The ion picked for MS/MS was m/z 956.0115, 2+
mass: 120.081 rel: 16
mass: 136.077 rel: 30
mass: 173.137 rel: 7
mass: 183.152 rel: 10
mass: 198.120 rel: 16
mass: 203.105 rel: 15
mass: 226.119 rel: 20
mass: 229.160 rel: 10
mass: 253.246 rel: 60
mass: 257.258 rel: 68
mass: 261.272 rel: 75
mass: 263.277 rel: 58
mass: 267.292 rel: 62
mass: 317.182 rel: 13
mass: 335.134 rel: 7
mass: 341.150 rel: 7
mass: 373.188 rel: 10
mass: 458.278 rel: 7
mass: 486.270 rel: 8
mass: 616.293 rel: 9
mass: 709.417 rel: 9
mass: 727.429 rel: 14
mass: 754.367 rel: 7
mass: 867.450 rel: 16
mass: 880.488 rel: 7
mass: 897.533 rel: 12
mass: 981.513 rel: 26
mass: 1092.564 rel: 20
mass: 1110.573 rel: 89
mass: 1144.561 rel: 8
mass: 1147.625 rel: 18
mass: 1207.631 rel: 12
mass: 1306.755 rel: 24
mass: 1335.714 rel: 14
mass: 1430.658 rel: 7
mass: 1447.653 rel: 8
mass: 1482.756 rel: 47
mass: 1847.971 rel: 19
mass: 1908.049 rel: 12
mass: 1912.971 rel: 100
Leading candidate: [+304.2071]-LGYAGNTEPQFIIPS (prob. 0.99)
PTMs: a TMTpro tag on the N-terminus
Formula: C82[13C]7H136N18[15N]2O26
Calculated monoisotopic mass: 1910.0110 Da
Precursor mass error: -1.3 ppm
Matched intensity: 27%
Cleavages seen: 6 of 14
Neutral mass: 1910.008 Da
Specificity: one end was not made by the enzyme
Residues whose order the peaks leave open: L1-A4, G5-N6, T7-E8, Q10-F11, P14-S15
Assignments: 120.081 [immonium F], 136.077 [immonium Y], 203.105 [y2], 373.188 [internal PQF], 486.270 [internal PQFI], 709.417 [b4], 880.488 [b6], 1092.564 [b8-H2O], 1110.573 [b8], 1207.631 [b9], 1482.756 [b11]

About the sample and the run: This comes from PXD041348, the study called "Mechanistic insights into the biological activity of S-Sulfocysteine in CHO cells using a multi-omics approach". The analysed material came from Cricetulus griseus. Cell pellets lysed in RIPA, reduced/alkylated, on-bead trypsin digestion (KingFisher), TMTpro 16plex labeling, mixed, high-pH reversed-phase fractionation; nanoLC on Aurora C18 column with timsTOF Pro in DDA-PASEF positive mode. Conditions of this sample: run type: fraction series; strain: CHO-K1 GS; material: cells; extract: tryptic peptides, high pH reversed-phase fraction; fraction: fraction 3. The protein sample was treated with trypsin for digestion. MS used: timsTOF Pro.